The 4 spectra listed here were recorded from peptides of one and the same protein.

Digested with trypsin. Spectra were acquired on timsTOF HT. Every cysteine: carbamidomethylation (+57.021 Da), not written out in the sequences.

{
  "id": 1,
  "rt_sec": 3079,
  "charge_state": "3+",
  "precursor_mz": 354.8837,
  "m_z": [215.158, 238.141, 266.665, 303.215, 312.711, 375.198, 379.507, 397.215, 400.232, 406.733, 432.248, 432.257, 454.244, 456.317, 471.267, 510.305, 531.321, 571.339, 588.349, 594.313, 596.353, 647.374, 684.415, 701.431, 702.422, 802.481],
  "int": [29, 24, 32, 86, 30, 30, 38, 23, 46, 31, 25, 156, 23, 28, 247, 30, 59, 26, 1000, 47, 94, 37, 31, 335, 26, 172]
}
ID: FITLGVEKR (very strong)
Peaks accounted for: 303.215 [y2], 432.257 [y3], 531.321 [y4], 588.349 [y5], 701.431 [y6], 802.481 [y7]

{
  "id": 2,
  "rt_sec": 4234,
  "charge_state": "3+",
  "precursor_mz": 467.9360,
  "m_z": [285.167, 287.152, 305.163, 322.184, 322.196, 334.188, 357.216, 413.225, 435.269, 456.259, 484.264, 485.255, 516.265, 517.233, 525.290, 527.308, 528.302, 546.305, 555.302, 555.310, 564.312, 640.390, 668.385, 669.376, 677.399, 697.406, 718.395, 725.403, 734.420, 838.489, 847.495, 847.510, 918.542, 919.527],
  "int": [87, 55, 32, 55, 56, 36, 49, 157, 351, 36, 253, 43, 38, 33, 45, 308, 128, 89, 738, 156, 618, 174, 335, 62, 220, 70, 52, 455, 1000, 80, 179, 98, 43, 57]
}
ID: RQQAAIGLEIFR (very strong)
Peaks accounted for: 322.184 [y2], 435.269 [y3], 564.312 [y4], 677.399 [y5], 734.420 [y6], 847.510 [y7], 918.542 [y8], 285.167 [b2], 413.225 [b3], 484.264 [b4], 555.302 [b5], 668.385 [b6], 725.403 [b7], 838.489 [b8], 305.163 [y2-NH3], 546.305 [y4-H2O], 527.308 [a5], 640.390 [a6], 697.406 [a7]

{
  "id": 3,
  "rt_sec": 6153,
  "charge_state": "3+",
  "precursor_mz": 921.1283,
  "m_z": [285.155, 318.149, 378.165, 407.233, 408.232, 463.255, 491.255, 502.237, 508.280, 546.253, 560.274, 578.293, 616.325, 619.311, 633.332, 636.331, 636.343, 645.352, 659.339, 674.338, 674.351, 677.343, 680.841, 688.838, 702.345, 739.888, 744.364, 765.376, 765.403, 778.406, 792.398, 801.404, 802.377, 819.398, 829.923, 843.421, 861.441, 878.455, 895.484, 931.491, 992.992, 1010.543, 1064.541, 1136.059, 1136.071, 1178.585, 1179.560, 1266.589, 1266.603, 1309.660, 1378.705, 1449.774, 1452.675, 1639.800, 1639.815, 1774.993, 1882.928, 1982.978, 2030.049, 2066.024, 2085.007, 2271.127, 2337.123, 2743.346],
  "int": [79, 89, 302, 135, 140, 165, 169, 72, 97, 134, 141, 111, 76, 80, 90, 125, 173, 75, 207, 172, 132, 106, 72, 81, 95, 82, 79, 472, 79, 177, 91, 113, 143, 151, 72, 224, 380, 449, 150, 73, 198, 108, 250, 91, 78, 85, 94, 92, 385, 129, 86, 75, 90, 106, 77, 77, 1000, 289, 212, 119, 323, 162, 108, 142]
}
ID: VDYLSVTTPYGISVSDWIEQTYPK (very strong)
Peaks accounted for: 407.233 [y3], 508.280 [y4], 636.331 [y5], 765.376 [y6], 878.455 [y7], 1064.541 [y8], 1179.560 [y9], 1266.603 [y10], 1452.675 [y12], 1882.928 [y16], 2085.007 [y18], 2271.127 [y20], 1136.059 [y20++], 378.165 [b3], 491.255 [b4], 578.293 [b5], 677.343 [b6], 778.406 [b7], 1309.660 [b12], 619.311 [y5-NH3], 674.338 [y11-H2O++], 560.274 [b5-H2O], 659.339 [b6-H2O], 861.441 [b8-H2O], 1178.585 [b11-H2O], 1378.705 [b13-H2O], 2337.123 [b21-H2O], 463.255 [a4]

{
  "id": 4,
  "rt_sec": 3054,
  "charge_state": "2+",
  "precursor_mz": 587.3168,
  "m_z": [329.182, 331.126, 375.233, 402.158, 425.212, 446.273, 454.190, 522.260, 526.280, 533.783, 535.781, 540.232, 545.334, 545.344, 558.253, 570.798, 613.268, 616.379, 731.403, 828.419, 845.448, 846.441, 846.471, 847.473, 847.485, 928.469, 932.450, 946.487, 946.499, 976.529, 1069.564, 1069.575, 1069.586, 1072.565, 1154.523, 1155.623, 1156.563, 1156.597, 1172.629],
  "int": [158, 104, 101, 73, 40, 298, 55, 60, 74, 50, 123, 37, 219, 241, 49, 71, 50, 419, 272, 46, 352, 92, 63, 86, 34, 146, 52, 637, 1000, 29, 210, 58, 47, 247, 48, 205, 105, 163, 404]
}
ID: NITNDAVASLR (very strong)
Peaks accounted for: 375.233 [y3], 446.273 [y4], 545.344 [y5], 616.379 [y6], 731.403 [y7], 845.448 [y8], 946.499 [y9], 329.182 [b3], 558.253 [b5], 828.419 [y8-NH3], 425.212 [b4-H2O], 331.126 [int(TND)]

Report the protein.
Capsid and scaffold protein (A0A6M4B771, Pseudomonas phage).

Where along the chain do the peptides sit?
NITNDAVASLR (23-33), RQQAAIGLEIFR (180-191), VDYLSVTTPYGISVSDWIEQTYPK (270-293), FITLGVEKR (345-353).

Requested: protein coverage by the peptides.
Sequence coverage is 15% (56 of 382 residues).